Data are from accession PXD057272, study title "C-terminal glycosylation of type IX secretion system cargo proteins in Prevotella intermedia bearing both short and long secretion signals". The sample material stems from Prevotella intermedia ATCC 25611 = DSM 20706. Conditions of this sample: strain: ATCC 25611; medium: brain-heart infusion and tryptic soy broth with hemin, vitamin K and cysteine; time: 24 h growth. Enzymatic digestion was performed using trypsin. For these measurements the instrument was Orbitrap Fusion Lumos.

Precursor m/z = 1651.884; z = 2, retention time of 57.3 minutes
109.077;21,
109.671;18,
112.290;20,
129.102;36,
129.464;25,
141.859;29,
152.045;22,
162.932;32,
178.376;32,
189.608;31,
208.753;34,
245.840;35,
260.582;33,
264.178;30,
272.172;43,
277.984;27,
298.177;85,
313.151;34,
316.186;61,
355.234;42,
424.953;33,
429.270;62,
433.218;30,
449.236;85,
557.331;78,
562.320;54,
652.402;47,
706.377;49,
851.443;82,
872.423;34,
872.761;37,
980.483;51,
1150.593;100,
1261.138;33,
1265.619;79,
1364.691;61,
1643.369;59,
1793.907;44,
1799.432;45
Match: TTLLQILGTLDKPDSGSVVVDGIETSTLSTNK
Confidence: probable, 90%
Mods: none
Formula: C142H244N36O53
Monoisotopic mass: 3301.7504 Da
Cleavages seen: 11 of 31
Order not fixed by the main ion series: T1-L3, I6-D14, S15-V19, G22-I23, T25-T27, S29-K32
Fragment matches: 129.102 is y1-H2O | 298.177 is b3-H2O | 316.186 is b3 | 355.234 is int. LLQ | 429.270 is b4 | 449.236 is y4 | 557.331 is b5 | 562.320 is y5 | 652.402 is b6-H2O | 851.443 is y8 | 980.483 is y9 | 1150.593 is y11 | 1265.619 is y12 | 1364.691 is y13 | 1643.369 is parent-NH3^2 | 1793.907 is y18